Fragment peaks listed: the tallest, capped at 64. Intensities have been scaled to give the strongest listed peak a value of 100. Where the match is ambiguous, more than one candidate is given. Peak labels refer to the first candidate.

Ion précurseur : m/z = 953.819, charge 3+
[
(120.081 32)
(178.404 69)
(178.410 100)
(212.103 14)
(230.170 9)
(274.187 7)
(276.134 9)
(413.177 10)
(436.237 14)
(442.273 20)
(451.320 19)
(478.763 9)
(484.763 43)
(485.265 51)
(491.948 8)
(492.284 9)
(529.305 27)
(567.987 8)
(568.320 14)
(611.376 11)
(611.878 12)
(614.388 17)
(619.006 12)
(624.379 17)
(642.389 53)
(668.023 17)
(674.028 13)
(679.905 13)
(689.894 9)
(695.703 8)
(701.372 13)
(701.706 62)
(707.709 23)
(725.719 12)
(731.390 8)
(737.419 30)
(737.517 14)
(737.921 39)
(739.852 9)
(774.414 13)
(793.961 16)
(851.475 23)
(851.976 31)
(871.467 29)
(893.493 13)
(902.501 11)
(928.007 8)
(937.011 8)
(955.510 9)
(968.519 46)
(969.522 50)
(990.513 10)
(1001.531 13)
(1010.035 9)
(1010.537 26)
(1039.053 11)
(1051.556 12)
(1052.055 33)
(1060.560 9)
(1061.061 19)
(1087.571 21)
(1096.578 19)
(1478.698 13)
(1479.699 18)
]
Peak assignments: 737.52 [b(1) +(+304.21)-K(+304.21)], 611.38 [b(5) 2+], 679.91 [b(6) 2+ +H], 737.42 [b(7) 2+ +D], 793.96 [b(8) 2+ +I], 851.48 [b(9) 2+ +D], 1010.04 [b(12) 2+ +TSE], 1060.56 [b(13) 2+ +T], 893.49 [b(10)-NH3 2+], 1001.53 [b(12)-NH3 2+], 1051.56 [b(13)-H2O 2+], 1052.06 [b(13)-NH3 2+], 1087.57 [b(14)-NH3 2+], 120.08 [immonium F], 611.88 [b(5) 2+ iso1], 737.92 [b(7) 2+ iso1], 851.98 [b(9) 2+ iso1], 1061.06 [b(13) 2+ iso1]
Top hit: (+304.21)-K(+304.21)LNQEHDIDTSETAFQNNF [0.90]
Modified residues: a TMTpro tag on the N-terminus and a TMTpro tag on K1; Bonds covered: 8 of 18; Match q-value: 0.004; Protein match: Intraflagellar transport protein 52 homolog (IFT52, Q9Y366); Location: 419-437; Observed mass: 2858.435 Da
Looks chimeric with: (+304.21)-HSIPSEMEFDPNSNPPC(+57.02)YK(+304.21) [z=3] - 451.32 [y(1)], 529.31 [b(2)], 642.39 [b(3)], 774.41 [y(3)], 871.47 [y(4)], 955.51 [b(6)], 968.52 [y(5)]

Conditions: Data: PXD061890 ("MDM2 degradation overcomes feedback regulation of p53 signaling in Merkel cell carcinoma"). In terms of species, the sample is from Homo sapiens. The protein sample was treated with trypsin for digestion. Spectra were acquired by HCD fragmentation; the instrument was Orbitrap Fusion Lumos.